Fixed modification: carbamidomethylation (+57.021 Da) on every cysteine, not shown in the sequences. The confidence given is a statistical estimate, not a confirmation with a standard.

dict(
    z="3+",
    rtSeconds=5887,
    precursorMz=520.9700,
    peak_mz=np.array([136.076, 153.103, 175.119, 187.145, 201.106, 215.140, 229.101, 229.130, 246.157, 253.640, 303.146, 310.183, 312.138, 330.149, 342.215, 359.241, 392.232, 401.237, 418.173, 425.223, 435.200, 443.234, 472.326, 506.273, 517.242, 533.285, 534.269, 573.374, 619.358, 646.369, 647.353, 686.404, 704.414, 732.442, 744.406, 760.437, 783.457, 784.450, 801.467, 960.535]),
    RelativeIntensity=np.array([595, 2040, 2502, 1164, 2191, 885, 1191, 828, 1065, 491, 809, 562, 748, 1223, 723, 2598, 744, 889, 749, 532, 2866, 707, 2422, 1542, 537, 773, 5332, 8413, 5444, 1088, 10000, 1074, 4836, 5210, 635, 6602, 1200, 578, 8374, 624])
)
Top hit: YRDVILPMTIIAR
Confidence: 99%
Competing matches: -
Calculated monoisotopic mass: 1559.8858 Da; Explained intensity: 92%; Backbone bonds with an ion: 10 of 12; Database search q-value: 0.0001; Source protein: site-specific DNA-methyltransferase (adenine-specific) (hsdM, D5RDS5); Order taken from the database: Y1-D3
Fragment assignments:
175.119,y1+
246.157,y2+
359.241,y3+
472.326,y4+
573.374,y5+
704.414,y6+
801.467,y7+
401.237,y7++
435.200,b3+
534.269,b4+
647.353,b5+
760.437,b6+
229.130,y2-NH3+
342.215,y3-NH3+
686.404,y6-H2O+
783.457,y7-H2O+
392.232,y7-H2O++
303.146,b2-NH3+
418.173,b3-NH3+
517.242,b4-NH3+
506.273,a4+
619.358,a5+
732.442,a6+
187.145,internal TI-CO
201.106,internal PM-CO
215.140,internal TI
229.101,internal PM
312.138,internal PMT-H2O
330.149,internal PMT
443.234,internal LPMT
136.076,Imm-Y

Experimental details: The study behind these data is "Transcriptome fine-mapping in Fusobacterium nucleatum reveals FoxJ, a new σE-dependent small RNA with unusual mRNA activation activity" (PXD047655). In terms of species, the sample is from Fusobacterium nucleatum subsp. nucleatum ATCC 23726. The sample: strain: ATCC 23726; material: cells; genome: NZ_CP028109.1. Protease: trypsin. MS2 spectra: HCD, acquired on Orbitrap Fusion.